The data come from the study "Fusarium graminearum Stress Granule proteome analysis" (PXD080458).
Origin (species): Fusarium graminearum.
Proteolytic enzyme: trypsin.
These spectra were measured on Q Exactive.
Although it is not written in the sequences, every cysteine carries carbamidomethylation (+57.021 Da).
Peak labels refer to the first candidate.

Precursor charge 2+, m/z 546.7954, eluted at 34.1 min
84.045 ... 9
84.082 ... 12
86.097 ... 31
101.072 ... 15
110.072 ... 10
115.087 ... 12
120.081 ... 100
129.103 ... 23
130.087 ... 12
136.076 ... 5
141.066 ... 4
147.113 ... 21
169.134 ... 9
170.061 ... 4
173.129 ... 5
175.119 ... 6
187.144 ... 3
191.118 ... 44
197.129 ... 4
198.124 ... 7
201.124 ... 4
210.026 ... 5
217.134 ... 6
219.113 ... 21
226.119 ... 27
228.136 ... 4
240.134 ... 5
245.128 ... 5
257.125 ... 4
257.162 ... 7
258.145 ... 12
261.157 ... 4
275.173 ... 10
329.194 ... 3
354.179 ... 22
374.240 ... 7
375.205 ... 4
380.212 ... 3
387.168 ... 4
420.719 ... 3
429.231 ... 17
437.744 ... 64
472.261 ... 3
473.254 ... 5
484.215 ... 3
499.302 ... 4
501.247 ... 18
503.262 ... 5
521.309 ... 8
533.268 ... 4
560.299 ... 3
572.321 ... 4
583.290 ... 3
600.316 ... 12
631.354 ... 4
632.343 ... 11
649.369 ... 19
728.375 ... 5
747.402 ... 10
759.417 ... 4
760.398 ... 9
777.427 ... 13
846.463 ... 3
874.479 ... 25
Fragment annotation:
  84.045 Q-NH3 immonium
  84.082 K-NH3 immonium
  101.072 Q immonium
  120.081 F immonium
  129.103 y1-H2O
  130.087 y1-NH3
  147.113 y1
  191.118 a2
  198.124 int. PQ-CO
  219.113 b2
  226.119 int. PQ
  228.136 int. VQ
  257.125 int. QQ
  257.162 y2-H2O
  258.145 y2-NH3
  261.157 y4²⁺
  275.173 y2
  354.179 int. PQQ
  374.240 y3
  375.205 int. QFV
  429.231 y7-NH3²⁺
  437.744 y7²⁺
  501.247 int. PQQF
  503.262 int. QQFV
  521.309 y4
  600.316 int. PQQFV
  632.343 y5-NH3
  649.369 y5
  728.375 int. PQQFVQ
  760.398 y6-NH3
  777.427 y6
  874.479 y7
Leading candidate: FAPQQFVQK, 99%
PTMs: none; Elemental formula: C52H77N13O13; Error: -0.1 ppm; Intensity explained: 76%; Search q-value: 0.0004; Residues the ladder does not order: F1-A2